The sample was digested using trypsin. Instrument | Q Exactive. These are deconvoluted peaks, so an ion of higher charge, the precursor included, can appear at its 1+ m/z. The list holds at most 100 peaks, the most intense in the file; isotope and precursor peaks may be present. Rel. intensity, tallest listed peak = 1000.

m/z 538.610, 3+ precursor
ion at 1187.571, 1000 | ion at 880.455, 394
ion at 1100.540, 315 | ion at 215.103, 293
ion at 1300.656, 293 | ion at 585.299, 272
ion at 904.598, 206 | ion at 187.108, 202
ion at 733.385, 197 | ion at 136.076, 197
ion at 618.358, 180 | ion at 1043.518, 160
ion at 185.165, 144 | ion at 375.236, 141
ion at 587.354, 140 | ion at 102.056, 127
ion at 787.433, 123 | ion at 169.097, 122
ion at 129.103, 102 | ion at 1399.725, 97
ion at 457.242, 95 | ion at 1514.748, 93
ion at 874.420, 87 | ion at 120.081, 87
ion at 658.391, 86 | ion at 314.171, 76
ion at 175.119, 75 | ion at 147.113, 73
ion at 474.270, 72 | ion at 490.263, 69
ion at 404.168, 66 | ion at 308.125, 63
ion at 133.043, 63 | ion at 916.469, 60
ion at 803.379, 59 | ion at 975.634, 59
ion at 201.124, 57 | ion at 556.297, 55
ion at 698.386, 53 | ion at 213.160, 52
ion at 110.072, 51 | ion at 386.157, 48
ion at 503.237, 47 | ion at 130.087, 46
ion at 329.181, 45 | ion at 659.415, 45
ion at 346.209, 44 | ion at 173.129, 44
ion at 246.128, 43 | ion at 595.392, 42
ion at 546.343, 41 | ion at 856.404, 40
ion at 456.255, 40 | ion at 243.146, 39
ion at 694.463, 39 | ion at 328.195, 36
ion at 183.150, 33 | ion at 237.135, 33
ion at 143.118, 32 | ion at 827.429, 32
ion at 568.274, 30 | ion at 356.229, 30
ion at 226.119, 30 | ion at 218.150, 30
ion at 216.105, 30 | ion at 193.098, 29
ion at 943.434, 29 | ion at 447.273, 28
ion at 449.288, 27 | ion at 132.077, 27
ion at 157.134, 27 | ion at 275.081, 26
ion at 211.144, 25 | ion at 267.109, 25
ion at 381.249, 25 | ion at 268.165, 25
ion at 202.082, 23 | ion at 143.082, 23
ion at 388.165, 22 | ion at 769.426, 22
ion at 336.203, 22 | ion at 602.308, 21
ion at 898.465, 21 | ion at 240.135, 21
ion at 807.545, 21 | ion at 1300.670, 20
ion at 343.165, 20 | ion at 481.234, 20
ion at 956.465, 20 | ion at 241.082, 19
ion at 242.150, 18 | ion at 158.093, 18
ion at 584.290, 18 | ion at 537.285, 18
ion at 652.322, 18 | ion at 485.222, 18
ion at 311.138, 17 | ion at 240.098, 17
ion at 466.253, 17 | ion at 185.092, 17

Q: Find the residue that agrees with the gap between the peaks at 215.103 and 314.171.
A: The spacing comes out at 99.068. That corresponds to valine (V), residue mass 99.068.

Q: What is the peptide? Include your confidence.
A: VDVISGYFDKDSIR (prob. 99%)

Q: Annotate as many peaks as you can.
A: 120.081 = immonium F | 136.076 = immonium Y | 158.093 = y1-NH3+ | 173.129 = internal IS-CO | 175.119 = y1+ | 185.165 = internal VI-CO | 187.108 = a2+ | 201.124 = internal IS | 213.160 = internal VI | 215.103 = b2+ | 216.105 = b2+ 13C | 308.125 = internal SGY | 311.138 = internal YF | 314.171 = b3+ | 375.236 = y3+ | 490.263 = y4+ | 618.358 = y5+ | 733.385 = y6+ | 880.455 = y7+ | 1043.518 = y8+ | 1100.540 = y9+ | 1187.571 = y10+ | 1300.656 = y11+ | 1399.725 = y12+ | 1514.748 = y13+

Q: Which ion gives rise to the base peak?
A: m/z 1187.571 is assigned as y10+, that is, the last 10 residues (SGYFDKDSIR), charge 1+.

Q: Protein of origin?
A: Nucleoside phosphorylase, putative (Tb08.29H22.830, Q57VZ2), residues 47 to 60.

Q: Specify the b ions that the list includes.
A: b2 and b3.